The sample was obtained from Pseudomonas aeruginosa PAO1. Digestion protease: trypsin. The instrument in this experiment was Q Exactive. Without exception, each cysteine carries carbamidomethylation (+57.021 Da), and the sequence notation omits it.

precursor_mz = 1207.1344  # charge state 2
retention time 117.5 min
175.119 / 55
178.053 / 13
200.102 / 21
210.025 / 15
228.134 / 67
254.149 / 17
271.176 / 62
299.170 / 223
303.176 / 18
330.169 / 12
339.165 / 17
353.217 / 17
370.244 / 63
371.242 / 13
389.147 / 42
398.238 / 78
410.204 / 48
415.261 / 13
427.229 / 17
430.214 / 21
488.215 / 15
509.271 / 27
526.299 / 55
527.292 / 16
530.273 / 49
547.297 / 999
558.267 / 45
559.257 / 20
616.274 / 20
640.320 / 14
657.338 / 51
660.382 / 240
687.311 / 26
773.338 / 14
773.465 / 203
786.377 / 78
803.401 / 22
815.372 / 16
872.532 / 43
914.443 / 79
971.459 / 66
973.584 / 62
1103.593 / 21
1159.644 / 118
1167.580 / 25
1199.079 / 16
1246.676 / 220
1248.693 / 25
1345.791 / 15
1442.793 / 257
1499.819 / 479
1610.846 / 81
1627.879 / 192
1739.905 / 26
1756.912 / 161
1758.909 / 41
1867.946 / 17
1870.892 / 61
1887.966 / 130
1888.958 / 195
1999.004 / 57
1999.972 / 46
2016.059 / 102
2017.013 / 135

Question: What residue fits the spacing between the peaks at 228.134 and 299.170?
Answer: The match is alanine (A): gap 71.036, residue mass 71.037.

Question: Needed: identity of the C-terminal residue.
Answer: Arginine, symbol R.

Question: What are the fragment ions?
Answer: 175.119 is y1, 200.102 is internal GAA, 228.134 is b3, 254.149 is internal GPV, 271.176 is a4, 299.170 is b4, 303.176 is y2, 370.244 is a5, 389.147 is internal QME, 398.238 is b5, 488.215 is internal VQME, 509.271 is b6-17, 526.299 is b6, 530.273 is y4-17, 547.297 is y4, 657.338 is b7, 660.382 is y5, 773.465 is y6, 786.377 is b8, 872.532 is y7, 914.443 is b9, 971.459 is b10, 973.584 is y8, 1159.644 is y10, 1167.580 is b12, 1246.676 is y11, 1442.793 is y13, 1499.819 is y14, 1610.846 is y15-17, 1627.879 is y15, 1739.905 is y16-17, 1756.912 is y16, 1887.966 is y17, 1888.958 is y17+i, 1999.004 is y18-17

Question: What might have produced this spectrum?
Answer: VGAAVQMEQGPVSGETVLLPFQR, 99%

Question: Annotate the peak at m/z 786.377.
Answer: The ion b8 accounts for m/z 786.377: the first 8 residues (VGAAVQME), charge 1+.

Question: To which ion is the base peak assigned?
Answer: m/z 547.297, ion y4, the last 4 residues (PFQR), charge 1+.

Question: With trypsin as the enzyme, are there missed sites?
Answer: Missed sites: 0.